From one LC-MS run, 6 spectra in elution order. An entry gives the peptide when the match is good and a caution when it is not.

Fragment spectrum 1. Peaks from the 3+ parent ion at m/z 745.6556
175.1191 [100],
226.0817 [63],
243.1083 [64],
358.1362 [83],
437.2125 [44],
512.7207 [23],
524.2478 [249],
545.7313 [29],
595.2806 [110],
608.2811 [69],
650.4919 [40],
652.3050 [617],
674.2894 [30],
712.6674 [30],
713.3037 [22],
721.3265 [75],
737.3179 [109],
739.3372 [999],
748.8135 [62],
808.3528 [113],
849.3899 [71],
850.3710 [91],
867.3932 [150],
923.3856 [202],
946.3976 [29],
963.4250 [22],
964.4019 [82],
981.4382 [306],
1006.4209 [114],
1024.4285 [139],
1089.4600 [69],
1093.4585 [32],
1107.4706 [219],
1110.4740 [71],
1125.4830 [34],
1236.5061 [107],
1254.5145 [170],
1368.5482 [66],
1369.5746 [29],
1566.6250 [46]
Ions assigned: 175.1191 = y1 +R, 608.2811 = y5, 739.3372 = y6 +M, 545.7313 = y9 2+ +VT(ph)A, 713.3037 = b12 2+, 748.8135 = b13 2+ +A, 923.3856 = b16 2+ +MAM(ox)
Top hit: SSQSDRVQEQVT(ph)AMAM(ox)TNR - 45% / S(ph)SQSDRVQEQVTAMAM(ox)TNR - 25% / SS(ph)QSDRVQEQVTAMAM(ox)TNR - 10% / SSQS(ph)DRVQEQVTAMAM(ox)TNR - 10%
The site of the modification is ambiguous.
Precursor neutral mass: 2233.945 Da

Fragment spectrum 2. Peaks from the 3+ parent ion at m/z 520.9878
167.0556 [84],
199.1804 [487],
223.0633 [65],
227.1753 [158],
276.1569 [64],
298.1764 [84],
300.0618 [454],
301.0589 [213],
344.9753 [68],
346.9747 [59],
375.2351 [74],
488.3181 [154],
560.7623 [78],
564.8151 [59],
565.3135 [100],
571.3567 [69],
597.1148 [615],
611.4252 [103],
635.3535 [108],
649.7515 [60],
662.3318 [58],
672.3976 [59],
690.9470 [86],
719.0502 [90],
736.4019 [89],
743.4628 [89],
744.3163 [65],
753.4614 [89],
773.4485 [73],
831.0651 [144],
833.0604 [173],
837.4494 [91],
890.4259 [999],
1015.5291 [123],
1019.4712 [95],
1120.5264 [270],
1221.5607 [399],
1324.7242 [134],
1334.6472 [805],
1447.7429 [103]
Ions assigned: 375.2351 = y3 +VTR, 488.3181 = y4 +L, 635.3535 = y5 +M(ox), 736.4019 = y6 +T, 837.4494 = y7 +T, 611.4252 = b6, 571.3567 = y5-CH4SO, 773.4485 = y7-CH4SO
Top hit: KLKGAILTTM(ox)LVTR - 90%
Calculated monoisotopic mass: 1559.9433 Da
Matched intensity: 11%
Precursor neutral mass: 1559.942 Da

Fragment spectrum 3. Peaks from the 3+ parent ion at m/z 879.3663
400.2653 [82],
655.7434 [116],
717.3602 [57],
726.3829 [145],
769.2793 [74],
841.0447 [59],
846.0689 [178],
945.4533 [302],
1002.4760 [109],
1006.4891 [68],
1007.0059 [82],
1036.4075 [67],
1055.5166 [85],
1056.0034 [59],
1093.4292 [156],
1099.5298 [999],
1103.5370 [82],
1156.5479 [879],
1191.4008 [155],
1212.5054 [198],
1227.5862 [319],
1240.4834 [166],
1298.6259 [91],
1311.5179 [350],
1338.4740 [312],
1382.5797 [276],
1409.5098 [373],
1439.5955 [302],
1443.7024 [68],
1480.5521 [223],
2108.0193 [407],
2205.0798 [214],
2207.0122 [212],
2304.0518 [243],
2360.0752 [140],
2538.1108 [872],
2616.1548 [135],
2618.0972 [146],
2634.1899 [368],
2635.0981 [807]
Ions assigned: 717.3602 = y7, 945.4533 = y9 +PM, 1002.4760 = y10 +G, 1099.5298 = y11 +P, 1156.5479 = y12 +G, 1227.5862 = y13 +A, 1298.6259 = y14 +A, 1191.4008 = b11, 1338.4740 = b12 +F, 1409.5098 = b13 +A, 1480.5521 = b14 +A, 769.2793 = b15 2+ +G, 1036.4075 = b10-H3PO4, 1093.4292 = b11-H3PO4, 1240.4834 = b12-H3PO4, 1311.5179 = b13-H3PO4, 1382.5797 = b14-H3PO4, 1439.5955 = b15-H3PO4
Top hit: (ac)-ADRDSGS(ph)EHGGFAAGPGPMQQGAASR - 50% / (ac)-ADRDS(ph)GSEHGGFAAGPGPMQQGAASR - 40%
The site of the modification is ambiguous.
Precursor neutral mass: 2635.077 Da

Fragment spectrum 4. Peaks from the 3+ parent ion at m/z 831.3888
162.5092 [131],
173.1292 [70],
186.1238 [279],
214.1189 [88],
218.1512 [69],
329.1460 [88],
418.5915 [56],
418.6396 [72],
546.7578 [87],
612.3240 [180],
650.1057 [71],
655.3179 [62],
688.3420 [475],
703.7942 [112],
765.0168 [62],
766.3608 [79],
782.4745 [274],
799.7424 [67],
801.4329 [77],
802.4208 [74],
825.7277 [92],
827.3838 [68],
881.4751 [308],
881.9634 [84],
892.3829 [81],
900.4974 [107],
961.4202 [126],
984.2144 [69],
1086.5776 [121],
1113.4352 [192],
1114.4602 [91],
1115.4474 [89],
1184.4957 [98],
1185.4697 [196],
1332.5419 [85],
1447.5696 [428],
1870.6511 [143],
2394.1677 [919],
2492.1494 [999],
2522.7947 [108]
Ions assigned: 218.1512 = y2 +AK, 688.3420 = y7, 801.4329 = y8 +L, 900.4974 = y9 +V, 1086.5776 = y10 +W, 612.3240 = y11 2+ +H, 892.3829 = b9, 703.7942 = b13 2+, 961.4202 = b10-H3PO4, 173.1292 = a2, 825.7277 = p-NH3 3+, 2492.1494 = p
Top hit: LSSESHHGGS(ph)PIHWVLPAGMNAK - 75% / LS(ph)SESHHGGSPIHWVLPAGMNAK - 5%
The site of the modification is ambiguous.
Precursor neutral mass: 2491.145 Da

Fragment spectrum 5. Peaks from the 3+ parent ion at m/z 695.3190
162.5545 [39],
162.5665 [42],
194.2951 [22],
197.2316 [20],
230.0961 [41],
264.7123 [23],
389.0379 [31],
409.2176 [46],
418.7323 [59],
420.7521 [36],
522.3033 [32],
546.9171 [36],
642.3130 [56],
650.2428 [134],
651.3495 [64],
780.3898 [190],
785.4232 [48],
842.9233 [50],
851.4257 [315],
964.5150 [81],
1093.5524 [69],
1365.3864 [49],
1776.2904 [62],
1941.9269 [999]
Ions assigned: 409.2176 = y3 +FSR, 522.3033 = y4 +L, 651.3495 = y5 +E, 780.3898 = y6 +E, 851.4257 = y7 +A, 964.5150 = y8 +I, 1093.5524 = y9 +E, 785.4232 = y13 2+, 842.9233 = y14 2+ +D
Top hit: T(ph)SMDGKYKEIAEELFSR - 55% / TS(ph)MDGKYKEIAEELFSR - 45%
The site of the modification is ambiguous.
Precursor neutral mass: 2082.935 Da

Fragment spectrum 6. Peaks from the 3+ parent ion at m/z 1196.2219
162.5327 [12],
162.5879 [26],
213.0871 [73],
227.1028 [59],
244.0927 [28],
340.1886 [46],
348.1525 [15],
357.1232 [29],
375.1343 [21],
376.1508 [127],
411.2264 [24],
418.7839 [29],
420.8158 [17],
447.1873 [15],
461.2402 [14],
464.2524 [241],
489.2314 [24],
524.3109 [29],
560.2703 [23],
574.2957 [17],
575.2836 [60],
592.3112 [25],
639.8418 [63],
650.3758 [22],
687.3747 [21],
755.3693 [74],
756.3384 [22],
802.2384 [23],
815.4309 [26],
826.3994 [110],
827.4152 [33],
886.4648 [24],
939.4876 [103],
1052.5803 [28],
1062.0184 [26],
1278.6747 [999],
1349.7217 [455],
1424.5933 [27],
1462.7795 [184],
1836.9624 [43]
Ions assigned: 464.2524 = y4, 592.3112 = y5 +Q, 755.3693 = y6 +Y, 826.3994 = y7 +A, 939.4876 = y8 +I, 1052.5803 = y9 +I, 1278.6747 = y11 +PE, 639.8418 = y11 2+, 1349.7217 = y12 +A, 1462.7795 = y13 +I, 244.0927 = b2 +EN, 375.1343 = b3 +M, 756.3384 = b13 2+, 575.2836 = y5-NH3, 357.1232 = b3-H2O, 213.0871 = internal PD, 227.1028 = internal PE, 340.1886 = internal PEI, 376.1508 = internal PDY, 411.2264 = internal IAPE, 489.2314 = internal PDYI, 524.3109 = internal PEIIA, 560.2703 = internal PDYIA, 687.3747 = internal PEIIAY
Top hit: ENMVEGITTKTFC(cam)GT(ph)PDYIAPEIIAYQPYGK - 70% / ENMVEGIT(ph)TKTFC(cam)GTPDYIAPEIIAYQPYGK - 5% / ENMVEGITTKT(ph)FC(cam)GTPDYIAPEIIAYQPYGK - 5% / ENMVEGITT(ph)KTFC(cam)GTPDYIAPEIIAYQPYGK - 5%
The site of the modification is ambiguous.
Precursor neutral mass: 3585.644 Da

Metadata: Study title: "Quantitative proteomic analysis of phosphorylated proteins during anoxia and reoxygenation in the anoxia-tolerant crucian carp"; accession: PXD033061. Taxonomy: Carassius carassius. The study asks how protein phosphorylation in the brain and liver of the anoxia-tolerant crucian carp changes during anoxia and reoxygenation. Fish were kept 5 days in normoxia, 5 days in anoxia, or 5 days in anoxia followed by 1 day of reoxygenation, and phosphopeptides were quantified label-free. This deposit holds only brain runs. Sample conditions: material: brain; extract: phosphopeptides (TiO2 enrichment). Proteolysis was carried out with trypsin. Source instrument: Q Exactive.